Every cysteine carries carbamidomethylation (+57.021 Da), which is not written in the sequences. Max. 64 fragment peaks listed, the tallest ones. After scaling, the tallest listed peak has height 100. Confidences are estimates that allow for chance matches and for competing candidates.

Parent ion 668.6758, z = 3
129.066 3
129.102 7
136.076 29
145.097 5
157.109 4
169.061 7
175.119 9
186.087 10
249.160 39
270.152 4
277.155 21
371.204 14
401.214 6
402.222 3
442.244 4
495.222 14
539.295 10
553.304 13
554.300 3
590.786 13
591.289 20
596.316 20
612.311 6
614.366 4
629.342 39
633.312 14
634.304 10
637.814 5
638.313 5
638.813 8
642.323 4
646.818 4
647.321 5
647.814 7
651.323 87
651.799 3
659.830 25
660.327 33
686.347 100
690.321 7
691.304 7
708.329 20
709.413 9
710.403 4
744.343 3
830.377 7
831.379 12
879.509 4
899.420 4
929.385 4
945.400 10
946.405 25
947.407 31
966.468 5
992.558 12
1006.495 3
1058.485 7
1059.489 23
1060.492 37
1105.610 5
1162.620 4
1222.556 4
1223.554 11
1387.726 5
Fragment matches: none made
Top candidate: unassigned

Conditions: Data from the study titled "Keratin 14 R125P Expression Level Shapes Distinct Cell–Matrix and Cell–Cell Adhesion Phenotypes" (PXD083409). In terms of species, the sample is from Homo sapiens. The study asks how the expression level of the dominant keratin 14 R125P mutation, which causes epidermolysis bullosa simplex, reshapes the adhesome and matrisome. Integrin adhesion complexes were isolated from isogenic human keratinocyte lines expressing defined ratios of wild-type and mutant K14 and quantified by label-free spectral-count proteomics. Enzymatic digestion was performed using trypsin. Acquisition instrument: Q Exactive HF.